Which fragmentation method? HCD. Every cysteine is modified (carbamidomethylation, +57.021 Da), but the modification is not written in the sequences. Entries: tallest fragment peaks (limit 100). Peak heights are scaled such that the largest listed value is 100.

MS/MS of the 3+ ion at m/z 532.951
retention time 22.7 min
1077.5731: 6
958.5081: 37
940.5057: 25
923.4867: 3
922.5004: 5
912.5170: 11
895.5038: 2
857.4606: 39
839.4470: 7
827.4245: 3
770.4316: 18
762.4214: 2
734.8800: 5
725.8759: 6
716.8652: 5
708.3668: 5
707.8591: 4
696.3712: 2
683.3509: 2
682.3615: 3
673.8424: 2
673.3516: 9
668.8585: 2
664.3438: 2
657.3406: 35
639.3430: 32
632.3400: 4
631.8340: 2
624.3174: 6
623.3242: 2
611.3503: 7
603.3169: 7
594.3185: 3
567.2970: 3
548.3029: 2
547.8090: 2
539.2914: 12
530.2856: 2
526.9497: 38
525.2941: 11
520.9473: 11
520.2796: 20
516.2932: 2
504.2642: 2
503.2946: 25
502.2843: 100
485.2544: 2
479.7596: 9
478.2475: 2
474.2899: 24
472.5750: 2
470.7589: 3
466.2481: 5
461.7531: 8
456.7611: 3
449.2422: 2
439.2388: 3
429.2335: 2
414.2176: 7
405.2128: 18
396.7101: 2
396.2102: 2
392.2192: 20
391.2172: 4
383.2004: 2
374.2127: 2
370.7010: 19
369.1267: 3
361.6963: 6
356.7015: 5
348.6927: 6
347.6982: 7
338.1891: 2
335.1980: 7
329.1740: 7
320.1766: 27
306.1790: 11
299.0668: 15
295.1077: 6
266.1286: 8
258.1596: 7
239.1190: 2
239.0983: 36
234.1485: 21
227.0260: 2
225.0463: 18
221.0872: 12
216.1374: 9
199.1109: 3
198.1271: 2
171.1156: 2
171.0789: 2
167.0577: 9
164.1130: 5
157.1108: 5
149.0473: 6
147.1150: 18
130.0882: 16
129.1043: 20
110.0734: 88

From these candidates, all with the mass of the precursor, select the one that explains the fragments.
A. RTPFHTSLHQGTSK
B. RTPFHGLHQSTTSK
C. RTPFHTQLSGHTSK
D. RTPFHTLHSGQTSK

A
Count the b and y ions that match: 25 for A, 12 for B, 14 for C and 17 for D.

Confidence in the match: high, 99%
Labelled peaks: y1 +K (147.1150) | y2 +S (234.1485) | y3 +T (335.1980) | y4 +G (392.2192) | y5 +Q (520.2796) | y6 +H (657.3406) | y6^2 (329.1740) | y7 +L (770.4316) | y8 +S (857.4606) | y8^2 (429.2335) | y9 +T (958.5081) | y9^2 (479.7596) | b2 +RT (258.1596) | b4 +PF (502.2843) | b5 +H (639.3430) | b5^2 (320.1766) | b6^2 +T (370.7010) | b7 +S (827.4245) | b7^2 (414.2176) | b8 +L (940.5057) | b8^2 (470.7589) | b9 +H (1077.5731) | b9^2 (539.2914) | b10^2 +Q (603.3169) | b11^2 +G (631.8340) | b12^2 +T (682.3615) | b13^2 +S (725.8759) | y1-H2O (129.1043) | y1-NH3 (130.0882) | y2-H2O (216.1374) | y4-H2O (374.2127) | y8-H2O (839.4470) | b3-NH3 (338.1891) | b4-NH3 (485.2544) | b6-H2O^2 (361.6963) | b7-H2O^2 (405.2128) | b8-H2O (922.5004) | b8-NH3 (923.4867) | b8-H2O^2 (461.7531) | b9-H2O^2 (530.2856) | b10-H2O^2 (594.3185) | b11-NH3^2 (623.3242) | b12-H2O^2 (673.3516) | b12-NH3^2 (673.8424) | b13-H2O^2 (716.8652) | a4 (474.2899) | a5 (611.3503) | a8 (912.5170) | precursor-H2O^3 (526.9497) | int(TP-CO) (171.1156) | int(TP) (199.1109) | int(HT) (239.1190) | int(HQ) (266.1286) | int(HTSL) (439.2388) | int(SLHQ) (466.2481) | H immonium (110.0734)